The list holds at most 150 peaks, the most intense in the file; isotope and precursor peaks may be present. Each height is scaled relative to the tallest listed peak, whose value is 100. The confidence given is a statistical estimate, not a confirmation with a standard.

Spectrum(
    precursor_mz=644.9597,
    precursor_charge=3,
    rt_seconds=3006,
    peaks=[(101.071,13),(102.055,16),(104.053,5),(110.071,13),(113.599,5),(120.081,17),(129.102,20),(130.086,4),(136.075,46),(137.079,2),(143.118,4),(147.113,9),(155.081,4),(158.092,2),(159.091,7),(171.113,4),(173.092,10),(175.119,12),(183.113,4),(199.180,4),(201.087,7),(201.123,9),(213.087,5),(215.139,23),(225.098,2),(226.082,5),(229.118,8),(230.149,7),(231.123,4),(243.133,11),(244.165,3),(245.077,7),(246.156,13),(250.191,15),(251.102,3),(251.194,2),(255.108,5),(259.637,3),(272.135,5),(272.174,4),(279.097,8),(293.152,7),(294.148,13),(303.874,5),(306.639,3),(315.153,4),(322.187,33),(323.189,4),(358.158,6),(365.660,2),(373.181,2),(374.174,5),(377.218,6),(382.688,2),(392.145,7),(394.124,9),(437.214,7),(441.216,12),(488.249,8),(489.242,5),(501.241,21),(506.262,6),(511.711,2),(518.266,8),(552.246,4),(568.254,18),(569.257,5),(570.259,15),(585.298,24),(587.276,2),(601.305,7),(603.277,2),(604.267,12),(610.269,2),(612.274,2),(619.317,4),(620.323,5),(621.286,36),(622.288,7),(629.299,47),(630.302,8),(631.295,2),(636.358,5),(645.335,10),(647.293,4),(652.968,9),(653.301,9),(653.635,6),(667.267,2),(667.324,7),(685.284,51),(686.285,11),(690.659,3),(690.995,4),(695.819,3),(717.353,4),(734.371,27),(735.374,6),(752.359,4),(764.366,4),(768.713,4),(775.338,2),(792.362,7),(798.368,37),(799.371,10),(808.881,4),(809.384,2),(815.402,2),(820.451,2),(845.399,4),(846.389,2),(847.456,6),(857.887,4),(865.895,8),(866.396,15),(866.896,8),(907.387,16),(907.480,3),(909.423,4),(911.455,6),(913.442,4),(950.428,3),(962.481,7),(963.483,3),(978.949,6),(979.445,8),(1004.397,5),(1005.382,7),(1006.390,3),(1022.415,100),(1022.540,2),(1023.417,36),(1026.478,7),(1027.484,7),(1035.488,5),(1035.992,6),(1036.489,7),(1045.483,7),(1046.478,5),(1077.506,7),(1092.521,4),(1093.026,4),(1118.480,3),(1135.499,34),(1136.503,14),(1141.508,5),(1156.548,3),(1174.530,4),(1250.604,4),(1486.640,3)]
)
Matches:
- DRTQQYDDLIDEFM(ox)K: very high
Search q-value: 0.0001
Source protein: NAD-dependent malic enzyme, mitochondrial (ME2, P23368)
Protein's organism: Homo sapiens
Order not shown by the fragments: none
Ion assignments: y1 = 147.113; y2 = 294.148; y3 = 441.216; y4 = 570.259; y5 = 685.284; y6 = 798.368; y7 = 911.455; y8 = 1026.478; y9 = 1141.508; y14++ = 909.423; b2 = 272.135; b3 = 373.181; b4 = 501.241; b5 = 629.299; b5++ = 315.153; b6 = 792.362; b7 = 907.387; b8 = 1022.415; b8++ = 511.711; b9 = 1135.499; b9++ = 568.254; y1-H2O = 129.102; y1-NH3 = 130.086; y2-CH4SO = 230.149; y3-CH4SO = 377.218; y4-CH4SO = 506.262; y4-H2O = 552.246; y5-CH4SO = 621.286; y6-CH4SO = 734.371; y7-CH4SO = 847.456; y8-CH4SO = 962.481; y9-CH4SO = 1077.506; b2-NH3 = 255.108; b5-NH3 = 612.274; b5-NH3++ = 306.639; b6-NH3 = 775.338; b8-H2O = 1004.397; b8-NH3 = 1005.382; b9-NH3 = 1118.480; a5 = 601.305; a6 = 764.366; int DL-CO = 201.123; int DL = 229.118; int DE = 245.077; int YD-CO = 251.102; int YD = 279.097; int IDE = 358.158; int DEF = 392.145; int YDD = 394.124; immonium Q = 101.071; immonium E = 102.055; immonium M = 104.053; immonium F = 120.081; immonium Y = 136.075; immonium Y isotope = 137.079; y5-CH4SO isotope = 622.288; b5 isotope = 630.302; y5 isotope = 686.285; y6-CH4SO isotope = 735.374; y6 isotope = 799.371; y8-CH4SO isotope = 963.483; b8-NH3 isotope = 1006.390; b8 isotope = 1023.417; y8 isotope = 1027.484; b9 isotope = 1136.503

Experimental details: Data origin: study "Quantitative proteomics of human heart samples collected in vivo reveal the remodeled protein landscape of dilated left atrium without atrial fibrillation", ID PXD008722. The sample analysed here came from Homo sapiens. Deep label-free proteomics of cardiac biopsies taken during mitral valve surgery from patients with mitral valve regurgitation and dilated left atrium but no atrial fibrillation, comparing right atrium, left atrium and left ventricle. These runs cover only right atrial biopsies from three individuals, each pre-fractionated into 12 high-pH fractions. Sample conditions: material: right atrium biopsy; clinical group: mitral valve regurgitation; fraction: 10. enzyme=trypsin. Setup: Q Exactive, HCD.